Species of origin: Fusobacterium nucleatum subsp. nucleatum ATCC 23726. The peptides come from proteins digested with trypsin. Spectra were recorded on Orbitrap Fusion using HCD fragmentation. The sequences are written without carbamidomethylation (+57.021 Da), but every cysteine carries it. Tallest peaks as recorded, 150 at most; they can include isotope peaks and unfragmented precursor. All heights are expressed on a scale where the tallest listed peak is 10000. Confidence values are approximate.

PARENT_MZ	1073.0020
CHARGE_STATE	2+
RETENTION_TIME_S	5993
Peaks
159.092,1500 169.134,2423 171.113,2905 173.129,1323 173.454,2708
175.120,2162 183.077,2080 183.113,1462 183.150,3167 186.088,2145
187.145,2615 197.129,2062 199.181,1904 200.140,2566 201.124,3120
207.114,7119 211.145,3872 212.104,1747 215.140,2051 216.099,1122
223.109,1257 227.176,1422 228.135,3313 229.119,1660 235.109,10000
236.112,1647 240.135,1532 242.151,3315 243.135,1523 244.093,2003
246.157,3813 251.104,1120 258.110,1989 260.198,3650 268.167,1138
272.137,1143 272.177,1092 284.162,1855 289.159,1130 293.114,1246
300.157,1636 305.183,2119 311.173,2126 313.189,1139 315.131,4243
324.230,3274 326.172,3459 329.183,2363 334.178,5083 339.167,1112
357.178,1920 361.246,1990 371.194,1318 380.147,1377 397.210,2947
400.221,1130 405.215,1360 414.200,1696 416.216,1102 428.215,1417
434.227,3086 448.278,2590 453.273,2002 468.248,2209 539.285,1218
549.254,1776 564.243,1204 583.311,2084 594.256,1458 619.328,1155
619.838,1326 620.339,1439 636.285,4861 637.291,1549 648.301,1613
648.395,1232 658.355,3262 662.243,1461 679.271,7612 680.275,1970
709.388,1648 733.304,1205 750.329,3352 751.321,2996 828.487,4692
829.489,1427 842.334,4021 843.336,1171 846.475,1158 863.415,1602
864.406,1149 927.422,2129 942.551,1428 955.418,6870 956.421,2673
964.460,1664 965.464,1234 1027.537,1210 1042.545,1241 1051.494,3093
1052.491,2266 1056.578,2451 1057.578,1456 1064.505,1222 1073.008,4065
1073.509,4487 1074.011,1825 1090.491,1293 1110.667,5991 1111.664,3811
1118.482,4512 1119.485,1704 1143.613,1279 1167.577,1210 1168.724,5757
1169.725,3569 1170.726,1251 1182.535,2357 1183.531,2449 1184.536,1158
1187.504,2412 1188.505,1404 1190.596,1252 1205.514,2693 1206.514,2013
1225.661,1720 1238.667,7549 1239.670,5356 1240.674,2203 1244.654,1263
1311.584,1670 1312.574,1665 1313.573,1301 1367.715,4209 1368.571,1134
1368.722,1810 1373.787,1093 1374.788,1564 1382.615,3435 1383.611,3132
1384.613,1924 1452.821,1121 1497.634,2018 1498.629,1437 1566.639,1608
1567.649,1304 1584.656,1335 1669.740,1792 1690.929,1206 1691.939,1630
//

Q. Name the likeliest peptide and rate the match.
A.
  RDYEDYIYSYESLSTLK 99%

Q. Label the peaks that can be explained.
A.
- b5, 679.271
- b7, 955.418
- b8, 1118.482
- precursor(2+) iso1, 1073.509
- precursor(2+), 1073.008
- b6, 842.334
- y2, 260.198
- b9, 1205.514
- b7 iso1, 956.421
- y4, 448.278
- b9-H2O, 1187.504
- a7, 927.422
- b11, 1497.634
- b9 iso1, 1206.514
- y3, 361.246
- b5 iso1, 680.275
- precursor(2+) iso2, 1074.011
- b8 iso1, 1119.485
- b12-H2O, 1566.639
- b5-NH3, 662.243
- b9-H2O(2+), 594.256
- b11 iso1, 1498.629
- b9-H2O iso1, 1188.505
- b12, 1584.656
- b12-H2O iso1, 1567.649
- a8, 1090.491
- y10, 1190.596
- y6, 648.395
- precursor-NH3(2+), 1064.505
- y9, 1027.537
- b4, 564.243
- b6 iso1, 843.336
- b2, 272.137
- b10, 1368.571